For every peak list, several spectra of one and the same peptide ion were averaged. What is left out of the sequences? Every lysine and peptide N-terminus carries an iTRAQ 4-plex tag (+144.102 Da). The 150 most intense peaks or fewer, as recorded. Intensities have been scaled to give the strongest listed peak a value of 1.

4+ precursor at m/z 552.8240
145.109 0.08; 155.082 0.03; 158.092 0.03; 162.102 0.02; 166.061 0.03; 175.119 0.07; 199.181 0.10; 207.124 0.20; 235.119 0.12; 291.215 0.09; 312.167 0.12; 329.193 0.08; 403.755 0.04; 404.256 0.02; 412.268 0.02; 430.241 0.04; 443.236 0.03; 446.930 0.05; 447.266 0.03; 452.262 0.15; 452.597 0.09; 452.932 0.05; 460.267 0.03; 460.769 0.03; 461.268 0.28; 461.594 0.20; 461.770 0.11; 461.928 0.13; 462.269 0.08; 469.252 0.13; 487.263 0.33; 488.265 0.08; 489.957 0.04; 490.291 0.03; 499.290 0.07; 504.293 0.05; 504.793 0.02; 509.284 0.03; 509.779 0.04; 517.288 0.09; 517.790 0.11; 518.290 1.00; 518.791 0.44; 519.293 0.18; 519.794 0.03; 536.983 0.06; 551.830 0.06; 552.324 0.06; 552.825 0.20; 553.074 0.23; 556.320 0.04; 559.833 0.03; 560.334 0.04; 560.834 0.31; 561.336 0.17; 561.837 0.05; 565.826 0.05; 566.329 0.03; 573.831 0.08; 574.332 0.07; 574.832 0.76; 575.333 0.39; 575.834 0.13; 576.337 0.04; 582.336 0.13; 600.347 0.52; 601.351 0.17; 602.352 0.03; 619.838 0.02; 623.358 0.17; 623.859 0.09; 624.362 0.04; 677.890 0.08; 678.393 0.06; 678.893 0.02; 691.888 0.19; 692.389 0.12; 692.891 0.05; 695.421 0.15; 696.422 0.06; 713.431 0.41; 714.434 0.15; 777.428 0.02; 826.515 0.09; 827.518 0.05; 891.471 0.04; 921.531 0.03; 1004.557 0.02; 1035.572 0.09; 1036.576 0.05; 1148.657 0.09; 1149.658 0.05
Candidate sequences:
1) LFKEDNIPHIIIGTPGR	near certain, 99%
Chemical formula: C96[13C]6H166N26[15N]2O26; Order not fixed by the main ion series: L1-E4, P15-G16
Ion assignments: 175.119 = y1 +R, 329.193 = y3 +PG, 430.241 = y4 +T, 487.263 = y5 +G, 600.347 = y6 +I, 713.431 = y7 +I, 826.515 = y8 +I, 403.755 = b4++, 921.531 = b5 +D, 461.268 = b5++, 1035.572 = b6 +N, 518.290 = b6++, 1148.657 = b7 +I, 574.832 = b7++, 623.358 = b8++ +P, 691.888 = b9++ +H, 461.594 = b9+++, 499.290 = b10+++ +I, 536.983 = b11+++ +I, 158.092 = y1-NH3, 312.167 = y3-NH3, 469.252 = y5-H2O, 582.336 = y6-H2O, 695.421 = y7-H2O, 452.262 = b5-H2O++, 509.284 = b6-H2O++, 509.779 = b6-NH3++, 565.826 = b7-H2O++, 552.825 = parent++++, 155.082 = int. PG, 207.124 = int. PH-CO, 235.119 = int. PH, 145.109 = tag ion, 404.256 = b4++ M+1, 461.770 = b5++ M+1, 461.928 = b9+++ M+1, 462.269 = b9+++ M+2, 488.265 = y5 M+1, 518.791 = b6++ M+1, 519.293 = b6++ M+2, 519.794 = b6++ M+3, 553.074 = parent++++ M+1, 566.329 = b7-H2O++ M+1, 575.333 = b7++ M+1, 575.834 = b7++ M+2, 576.337 = b7++ M+3, 601.351 = y6 M+1, 602.352 = y6 M+2, 623.859 = b8++ M+1, 624.362 = b8++ M+2, 692.389 = b9++ M+1, 692.891 = b9++ M+2, 696.422 = y7-H2O M+1, 714.434 = y7 M+1, 827.518 = y8 M+1, 1036.576 = b6 M+1, 1149.658 = b7 M+1

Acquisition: Sample: Plasmodium falciparum. How were the ions fragmented? By HCD.